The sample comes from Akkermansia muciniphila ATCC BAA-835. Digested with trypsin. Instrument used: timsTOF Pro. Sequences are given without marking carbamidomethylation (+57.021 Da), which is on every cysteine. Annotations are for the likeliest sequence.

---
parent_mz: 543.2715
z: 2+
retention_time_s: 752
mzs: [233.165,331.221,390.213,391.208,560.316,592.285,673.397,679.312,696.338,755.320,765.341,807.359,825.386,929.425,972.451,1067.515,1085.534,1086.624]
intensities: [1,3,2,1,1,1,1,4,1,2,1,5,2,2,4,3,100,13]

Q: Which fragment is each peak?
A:
331.22  y2
696.34  y5
825.39  y6
972.45  y7
755.32  b6
592.29  y4-NH3
679.31  y5-NH3
807.36  y6-H2O
233.17  a2
1085.53  parent

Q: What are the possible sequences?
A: LFESYDRR
P(correct): 0.99